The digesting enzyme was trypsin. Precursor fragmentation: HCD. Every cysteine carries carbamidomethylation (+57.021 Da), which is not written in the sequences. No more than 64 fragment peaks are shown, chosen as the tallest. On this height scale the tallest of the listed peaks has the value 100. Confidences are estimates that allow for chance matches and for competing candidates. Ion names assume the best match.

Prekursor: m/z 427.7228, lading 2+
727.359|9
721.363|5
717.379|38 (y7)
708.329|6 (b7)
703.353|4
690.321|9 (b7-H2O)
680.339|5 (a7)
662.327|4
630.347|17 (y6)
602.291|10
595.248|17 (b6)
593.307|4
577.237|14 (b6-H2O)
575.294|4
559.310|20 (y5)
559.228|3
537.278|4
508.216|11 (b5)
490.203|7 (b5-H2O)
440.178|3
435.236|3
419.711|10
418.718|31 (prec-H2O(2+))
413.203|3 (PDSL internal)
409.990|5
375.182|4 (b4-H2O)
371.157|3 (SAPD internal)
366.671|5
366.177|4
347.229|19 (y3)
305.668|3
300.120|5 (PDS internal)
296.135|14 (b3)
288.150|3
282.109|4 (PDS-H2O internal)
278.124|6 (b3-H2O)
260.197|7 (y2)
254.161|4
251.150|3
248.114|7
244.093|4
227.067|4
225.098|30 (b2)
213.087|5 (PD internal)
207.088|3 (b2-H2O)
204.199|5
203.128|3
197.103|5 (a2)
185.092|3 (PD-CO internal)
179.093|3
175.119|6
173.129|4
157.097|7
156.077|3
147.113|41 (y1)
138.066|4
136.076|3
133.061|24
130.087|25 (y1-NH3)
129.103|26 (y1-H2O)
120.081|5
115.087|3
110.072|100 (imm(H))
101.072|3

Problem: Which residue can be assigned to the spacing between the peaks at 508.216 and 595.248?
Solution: The two peaks differ by 87.032; this matches serine (S), residue mass 87.032.

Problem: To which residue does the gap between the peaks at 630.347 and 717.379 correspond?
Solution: With a residue mass of 87.032, serine (S) matches the gap of 87.032.

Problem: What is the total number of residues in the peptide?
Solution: 8 residues.

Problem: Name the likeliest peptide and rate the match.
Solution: HSAPDSLK (prob. 99%)

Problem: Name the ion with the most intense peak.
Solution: The ion imm(H) gives the peak at m/z 110.072; it corresponds to the immonium ion of histidine.

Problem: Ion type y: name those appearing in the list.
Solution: y1, y2, y3, y5, y6 and y7.

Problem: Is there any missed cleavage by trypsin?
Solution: No site was missed.

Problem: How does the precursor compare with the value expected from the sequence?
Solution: With a calculated m/z of 427.7220, the error comes to +1.9 ppm.